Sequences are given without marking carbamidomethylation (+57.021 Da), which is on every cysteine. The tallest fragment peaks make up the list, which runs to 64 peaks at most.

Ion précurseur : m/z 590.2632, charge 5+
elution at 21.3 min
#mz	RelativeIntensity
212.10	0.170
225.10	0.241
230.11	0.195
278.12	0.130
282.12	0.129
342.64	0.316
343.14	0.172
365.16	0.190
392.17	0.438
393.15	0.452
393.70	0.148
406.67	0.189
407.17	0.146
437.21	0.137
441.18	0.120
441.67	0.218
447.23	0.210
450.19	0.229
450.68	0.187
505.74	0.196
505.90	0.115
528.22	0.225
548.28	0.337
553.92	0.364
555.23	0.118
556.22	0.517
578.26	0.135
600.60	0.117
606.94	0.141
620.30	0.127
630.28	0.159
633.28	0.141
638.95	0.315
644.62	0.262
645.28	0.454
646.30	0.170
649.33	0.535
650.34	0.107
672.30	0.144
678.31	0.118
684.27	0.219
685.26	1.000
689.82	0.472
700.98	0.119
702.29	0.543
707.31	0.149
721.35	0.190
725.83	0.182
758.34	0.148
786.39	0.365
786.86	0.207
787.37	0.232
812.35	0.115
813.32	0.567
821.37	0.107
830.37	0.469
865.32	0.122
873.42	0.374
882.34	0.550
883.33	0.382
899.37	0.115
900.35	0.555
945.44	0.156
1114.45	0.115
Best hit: QGSHYEQSVDRSGHSGSHHSHTTSQGR via the M+1 peak [probable]
Modified residues: none | Calculated monoisotopic mass: 2945.2898 Da | Share of listed intensity explained: 67% | Bonds covered: 12 of 26 | Precursor neutral mass: 2946.280 Da (M+1 peak)
What each peak is: 225.10 is internal SH, 278.12 is b5-H2O^2, 282.12 is internal GSH, 342.64 is b6-H2O^2, 343.14 is b6-NH3^2, 392.17 is b4-H2O, 393.15 is b4-NH3, 393.70 is y7^2, 406.67 is b7-H2O^2, 407.17 is b7-NH3^2, 437.21 is y8^2, 447.23 is y4, 450.19 is b8-H2O^2, 450.68 is b8-NH3^2, 505.74 is y9^2, 505.90 is y14^3, 548.28 is y5, 553.92 is y16^3, 555.23 is b5-H2O, 556.22 is b5-NH3, 646.30 is y12^2, 649.33 is y6, 684.27 is b6-H2O, 685.26 is b6-NH3, 689.82 is y13^2, 702.29 is b6, 707.31 is b13-H2O^2, 758.34 is y14^2, 786.39 is y7, 786.86 is y15^2, 813.32 is b7-NH3, 821.37 is y16-H2O^2, 830.37 is y16^2, 873.42 is y8, 899.37 is b8-H2O, 900.35 is b8-NH3, 1114.45 is b10-NH3

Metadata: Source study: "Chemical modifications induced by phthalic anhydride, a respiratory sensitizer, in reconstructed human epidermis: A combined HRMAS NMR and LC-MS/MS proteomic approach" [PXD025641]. Material from Homo sapiens was analysed. The study examines how the respiratory sensitizer phthalic anhydride chemically modifies proteins in a reconstructed human epidermis model. Epidermis samples topically exposed to 13C-labelled phthalic anhydride were analysed by shotgun proteomics to find haptenated residues, alongside a control sample. Experimental condition: material: reconstructed human epidermis; treatment: phthalic anhydride (13C). Enzyme used for proteolysis: trypsin. Mass spectrometer used: Q Exactive HF.